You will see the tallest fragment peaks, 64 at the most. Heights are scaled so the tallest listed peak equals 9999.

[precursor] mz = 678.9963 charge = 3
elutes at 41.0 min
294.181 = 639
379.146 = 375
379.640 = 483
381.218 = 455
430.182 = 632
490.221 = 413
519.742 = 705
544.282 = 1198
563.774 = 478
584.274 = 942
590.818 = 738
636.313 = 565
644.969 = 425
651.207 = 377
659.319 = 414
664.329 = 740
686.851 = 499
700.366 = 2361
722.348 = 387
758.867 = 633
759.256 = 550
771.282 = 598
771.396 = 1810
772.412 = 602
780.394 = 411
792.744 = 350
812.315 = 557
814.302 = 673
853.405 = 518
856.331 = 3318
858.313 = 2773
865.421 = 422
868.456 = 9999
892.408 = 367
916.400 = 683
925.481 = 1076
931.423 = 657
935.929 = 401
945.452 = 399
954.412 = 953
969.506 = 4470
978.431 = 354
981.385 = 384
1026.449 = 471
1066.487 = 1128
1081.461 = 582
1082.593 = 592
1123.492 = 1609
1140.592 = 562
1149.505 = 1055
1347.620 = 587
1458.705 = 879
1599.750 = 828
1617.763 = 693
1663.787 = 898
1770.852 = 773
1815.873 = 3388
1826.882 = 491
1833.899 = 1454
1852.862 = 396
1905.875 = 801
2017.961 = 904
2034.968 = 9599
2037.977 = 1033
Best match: MAQTTSDVPITPAGVYSFK with a sodium ion in place of a proton (+21.982 Da); the site is not settled (prob. 0.40); other (prob. 0.60)
Precursor neutral mass: 2033.967 Da
Annotated peaks: 294.18 [y2] | 381.22 [y3] | 544.28 [y4] | 700.37 [y6] | 771.40 [y7] | 868.46 [y8] | 969.51 [y9] | 1082.59 [y10] | 1066.49 [b10] | 1815.87 [y17-NH3] | 1149.51 [b11-H2O]

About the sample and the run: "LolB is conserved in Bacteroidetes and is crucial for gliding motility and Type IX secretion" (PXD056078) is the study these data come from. The sample comes from Flavobacterium johnsoniae. Membranes pelleted by ultracentrifugation, inner membrane solubilized with N-lauroylsarcosine; FASP trypsin digestion; nanoElute2 60 min gradient, C18 25 cm column; timsTOF Pro PASEF; PEAKS label-free quantification. Cleavage enzyme: trypsin. The instrument was timsTOF Pro.